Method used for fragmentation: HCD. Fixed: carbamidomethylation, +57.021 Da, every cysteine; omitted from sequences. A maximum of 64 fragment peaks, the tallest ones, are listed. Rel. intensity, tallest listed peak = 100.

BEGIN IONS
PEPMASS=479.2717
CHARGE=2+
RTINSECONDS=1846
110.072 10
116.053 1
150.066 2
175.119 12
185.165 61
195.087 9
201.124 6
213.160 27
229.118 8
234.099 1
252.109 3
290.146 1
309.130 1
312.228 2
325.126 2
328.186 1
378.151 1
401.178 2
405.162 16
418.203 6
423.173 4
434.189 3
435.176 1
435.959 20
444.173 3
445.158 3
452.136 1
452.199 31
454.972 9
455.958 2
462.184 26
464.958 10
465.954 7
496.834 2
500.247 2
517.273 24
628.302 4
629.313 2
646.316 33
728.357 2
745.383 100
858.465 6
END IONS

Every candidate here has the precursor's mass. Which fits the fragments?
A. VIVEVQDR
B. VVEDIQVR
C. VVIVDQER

A
The matched b and y ions number 9 for A, 3 for B and 4 for C.

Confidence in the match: secure
Matched peaks:
745.383 → y6
185.165 → a2
646.316 → y5
213.160 → b2
517.273 → y4
175.119 → y1
229.118 → int. VE
858.465 → y7
201.124 → int. VE-CO
418.203 → y3
628.302 → y5-H2O
401.178 → y3-NH3
728.357 → y6-NH3
312.228 → b3
500.247 → y4-NH3
290.146 → y2
328.186 → int. VEV